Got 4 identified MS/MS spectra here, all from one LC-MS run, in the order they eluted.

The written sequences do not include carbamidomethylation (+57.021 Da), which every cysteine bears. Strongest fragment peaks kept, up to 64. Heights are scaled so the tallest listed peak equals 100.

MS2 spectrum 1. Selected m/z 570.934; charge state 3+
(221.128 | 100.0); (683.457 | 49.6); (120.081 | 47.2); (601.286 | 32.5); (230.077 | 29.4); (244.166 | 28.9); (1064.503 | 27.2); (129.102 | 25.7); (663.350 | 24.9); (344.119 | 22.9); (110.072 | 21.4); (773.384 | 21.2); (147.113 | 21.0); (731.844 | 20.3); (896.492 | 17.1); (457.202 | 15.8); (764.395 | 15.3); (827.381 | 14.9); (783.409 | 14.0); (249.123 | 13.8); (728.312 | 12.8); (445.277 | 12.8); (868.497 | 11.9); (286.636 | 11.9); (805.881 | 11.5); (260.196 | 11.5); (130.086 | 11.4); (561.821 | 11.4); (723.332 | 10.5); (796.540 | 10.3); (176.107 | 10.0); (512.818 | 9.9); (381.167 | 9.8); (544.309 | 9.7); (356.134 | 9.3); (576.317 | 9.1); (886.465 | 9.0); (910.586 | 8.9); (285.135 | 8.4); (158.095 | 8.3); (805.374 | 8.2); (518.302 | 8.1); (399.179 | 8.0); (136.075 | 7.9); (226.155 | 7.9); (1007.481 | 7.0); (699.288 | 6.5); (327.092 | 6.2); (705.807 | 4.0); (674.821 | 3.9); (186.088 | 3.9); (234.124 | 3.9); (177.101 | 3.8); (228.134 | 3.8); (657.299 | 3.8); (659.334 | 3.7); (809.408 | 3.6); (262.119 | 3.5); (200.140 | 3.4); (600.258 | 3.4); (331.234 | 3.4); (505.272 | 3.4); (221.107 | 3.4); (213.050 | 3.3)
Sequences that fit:
1. TFNFHGNETSMNALK: firm, 99%
Share of listed intensity explained: 52% | Precursor neutral mass: 1709.780 Da
Identified fragments:
110.072: imm. H
120.081: imm. F
129.102: y1-H2O
130.086: y1-NH3
147.113: y1
186.088: NA internal
221.128: a2
234.124: FN-CO internal
249.123: b2
260.196: y2
262.119: FN internal
285.135: FH internal
331.234: y3
399.179: NFH internal
445.277: y4
576.317: y5
601.286: y11^2
663.350: y6
674.821: y12^2
723.332: y13-NH3^2
731.844: y13^2
764.395: y7
805.374: y14^2
805.881: y14^2 iso1
1007.481: y9
1064.503: y10

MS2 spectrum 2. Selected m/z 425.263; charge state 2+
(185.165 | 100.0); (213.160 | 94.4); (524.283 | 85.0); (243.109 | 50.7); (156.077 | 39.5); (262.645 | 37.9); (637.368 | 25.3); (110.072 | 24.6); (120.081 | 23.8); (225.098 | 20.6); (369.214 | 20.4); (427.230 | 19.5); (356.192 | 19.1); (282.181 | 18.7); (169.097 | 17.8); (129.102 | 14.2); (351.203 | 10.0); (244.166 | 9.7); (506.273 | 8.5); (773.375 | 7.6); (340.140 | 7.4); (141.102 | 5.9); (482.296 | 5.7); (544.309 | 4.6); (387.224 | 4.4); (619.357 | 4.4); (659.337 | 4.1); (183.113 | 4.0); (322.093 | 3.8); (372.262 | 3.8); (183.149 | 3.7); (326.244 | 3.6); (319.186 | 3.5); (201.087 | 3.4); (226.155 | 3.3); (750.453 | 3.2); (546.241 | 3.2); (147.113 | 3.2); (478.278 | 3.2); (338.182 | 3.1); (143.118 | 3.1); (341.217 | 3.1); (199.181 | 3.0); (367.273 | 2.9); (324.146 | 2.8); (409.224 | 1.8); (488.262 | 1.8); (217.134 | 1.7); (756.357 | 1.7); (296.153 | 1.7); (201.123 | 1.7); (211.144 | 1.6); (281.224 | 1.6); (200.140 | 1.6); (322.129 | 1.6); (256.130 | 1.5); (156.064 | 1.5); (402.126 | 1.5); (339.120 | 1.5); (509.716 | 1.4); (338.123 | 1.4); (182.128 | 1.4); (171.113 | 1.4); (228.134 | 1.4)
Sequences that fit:
1. VLLPALSH: firm, 99%
Share of listed intensity explained: 80% | Precursor neutral mass: 848.511 Da
Identified fragments:
110.072: imm. H
141.102: PA-CO internal
156.077: y1
169.097: PA internal
183.113: LS-H2O internal
183.149: LP-CO internal
185.165: a2
201.123: LS internal
211.144: LP internal
213.160: b2
225.098: y2-H2O
243.109: y2
262.645: y5^2
282.181: LPA internal
319.186: y6^2
326.244: b3
338.182: y3-H2O
356.192: y3
369.214: PALS internal
409.224: y4-H2O
427.230: y4
506.273: y5-H2O
524.283: y5
619.357: y6-H2O
637.368: y6
750.453: y7

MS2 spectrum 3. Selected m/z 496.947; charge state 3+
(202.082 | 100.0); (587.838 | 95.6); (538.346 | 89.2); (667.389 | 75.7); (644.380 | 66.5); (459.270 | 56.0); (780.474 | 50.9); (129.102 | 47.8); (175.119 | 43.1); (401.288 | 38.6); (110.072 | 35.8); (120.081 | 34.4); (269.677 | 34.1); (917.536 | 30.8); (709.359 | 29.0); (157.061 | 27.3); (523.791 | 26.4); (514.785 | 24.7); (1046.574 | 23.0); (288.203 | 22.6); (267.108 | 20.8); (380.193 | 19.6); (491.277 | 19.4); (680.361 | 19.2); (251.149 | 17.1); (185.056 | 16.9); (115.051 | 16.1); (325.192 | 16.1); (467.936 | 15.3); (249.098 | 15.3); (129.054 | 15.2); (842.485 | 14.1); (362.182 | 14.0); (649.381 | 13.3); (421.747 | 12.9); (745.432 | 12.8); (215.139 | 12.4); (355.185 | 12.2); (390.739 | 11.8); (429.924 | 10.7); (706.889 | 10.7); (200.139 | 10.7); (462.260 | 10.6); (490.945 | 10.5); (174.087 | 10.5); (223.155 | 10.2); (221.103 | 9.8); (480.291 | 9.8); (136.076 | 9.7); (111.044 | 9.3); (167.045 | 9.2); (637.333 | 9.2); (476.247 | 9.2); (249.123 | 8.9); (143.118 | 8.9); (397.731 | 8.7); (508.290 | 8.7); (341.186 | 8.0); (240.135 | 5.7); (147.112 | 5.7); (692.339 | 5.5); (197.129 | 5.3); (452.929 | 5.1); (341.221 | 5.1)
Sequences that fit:
1. SNIKEHLEHLLR: firm, 99%
Share of listed intensity explained: 75% | Precursor neutral mass: 1487.819 Da
Identified fragments:
110.072: imm. H
174.087: a2
175.119: y1
185.056: b2-NH3
202.082: b2
223.155: HL-CO internal
249.098: EH-H2O internal
251.149: HL internal
267.108: EH internal
269.677: y4^2
288.203: y2
325.192: y5-H2O^2
355.185: b6^2
362.182: EHL-H2O internal
380.193: EHL internal
390.739: y6^2
401.288: y3
429.924: y10^3
459.270: y7^2
467.936: y11^3
476.247: b8^2
490.945: parent-H2O^3
491.277: parent-NH3^3
508.290: IKEH internal
514.785: y8-H2O^2
523.791: y8^2
538.346: y4
587.838: y9^2
644.380: y10^2
649.381: y5-H2O
667.389: y5
692.339: b6-NH3
709.359: b6
780.474: y6
917.536: y7
1046.574: y8

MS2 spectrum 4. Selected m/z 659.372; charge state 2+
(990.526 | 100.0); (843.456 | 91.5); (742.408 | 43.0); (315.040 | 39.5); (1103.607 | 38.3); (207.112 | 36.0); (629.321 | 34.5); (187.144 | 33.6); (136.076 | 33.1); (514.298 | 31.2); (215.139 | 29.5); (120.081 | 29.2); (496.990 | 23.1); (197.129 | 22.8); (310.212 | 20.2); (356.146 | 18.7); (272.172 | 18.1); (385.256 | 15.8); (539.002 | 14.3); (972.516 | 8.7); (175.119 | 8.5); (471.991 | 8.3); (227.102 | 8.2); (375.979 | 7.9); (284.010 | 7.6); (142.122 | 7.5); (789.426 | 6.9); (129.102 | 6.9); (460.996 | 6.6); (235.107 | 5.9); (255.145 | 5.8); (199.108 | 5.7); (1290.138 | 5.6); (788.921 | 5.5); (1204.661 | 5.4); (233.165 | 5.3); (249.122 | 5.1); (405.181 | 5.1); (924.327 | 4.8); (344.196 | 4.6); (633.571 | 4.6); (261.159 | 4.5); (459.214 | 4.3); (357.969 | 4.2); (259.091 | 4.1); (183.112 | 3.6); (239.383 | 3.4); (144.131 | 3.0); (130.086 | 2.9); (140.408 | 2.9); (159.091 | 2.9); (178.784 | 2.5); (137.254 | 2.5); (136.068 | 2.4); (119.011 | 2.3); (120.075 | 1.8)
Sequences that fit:
1. LTIFTLDELPR: firm, 99%
Share of listed intensity explained: 64% | Precursor neutral mass: 1316.729 Da
Identified fragments:
120.081: imm. F
175.119: y1
187.144: a2
197.129: b2-H2O
215.139: b2
233.165: IF-CO internal
249.122: FT internal
255.145: y2-NH3
261.159: IF internal
272.172: y2
310.212: b3-H2O
385.256: y3
514.298: y4
629.321: y5
742.408: y6
843.456: y7
972.516: y8-H2O
990.526: y8
1103.607: y9
1204.661: y10

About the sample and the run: Sampled organism(s): Homo sapiens. Tandem mass spectra were obtained by HCD.